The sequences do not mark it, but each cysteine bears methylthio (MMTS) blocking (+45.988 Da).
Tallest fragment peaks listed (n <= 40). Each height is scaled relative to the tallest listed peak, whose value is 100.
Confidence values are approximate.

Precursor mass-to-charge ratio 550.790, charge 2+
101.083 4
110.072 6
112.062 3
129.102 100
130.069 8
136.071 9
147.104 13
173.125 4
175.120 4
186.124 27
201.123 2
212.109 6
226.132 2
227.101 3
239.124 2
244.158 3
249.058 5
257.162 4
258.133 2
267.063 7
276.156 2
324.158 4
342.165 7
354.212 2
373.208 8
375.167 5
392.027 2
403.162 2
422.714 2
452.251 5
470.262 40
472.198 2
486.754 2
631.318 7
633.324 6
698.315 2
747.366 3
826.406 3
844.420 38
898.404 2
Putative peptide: AGKPNYPPEK
Confidence in the match: almost certain
Modifications: none; Bonds covered: 6 of 9; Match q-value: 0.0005; Observed mass: 1099.565 Da
Labelled peaks:
101.083 4 ?
110.072 6 ?
112.062 3 ?
129.102 100 y(1)-H2O
130.069 8 ?
136.071 9 ?
147.104 13 ?
173.125 4 ?
175.120 4 ?
186.124 27 ?
201.123 2 ?
212.109 6 ?
226.132 2 ?
227.101 3 ?
239.124 2 ?
244.158 3 ?
249.058 5 ?
257.162 4 b(3)
258.133 2 ?
267.063 7 ?
276.156 2 y(2)
324.158 4 internal PPE
342.165 7 ?
354.212 2 b(4)
373.208 8 y(3)
375.167 5 internal PNY
392.027 2 ?
403.162 2 ?
422.714 2 y(7)++
452.251 5 y(4)-H2O
470.262 40 y(4)
472.198 2 ?
486.754 2 ?
631.318 7 b(6)
633.324 6 y(5)
698.315 2 internal PNYPPE
747.366 3 y(6)
826.406 3 y(7)-H2O
844.420 38 y(7)
898.404 2 ?

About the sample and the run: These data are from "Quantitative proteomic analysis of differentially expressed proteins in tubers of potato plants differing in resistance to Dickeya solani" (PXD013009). Origin (species): Solanum tuberosum. Sample conditions: material: tuber tissue. Proteolytic enzyme: trypsin. MS/MS acquired on Q Exactive.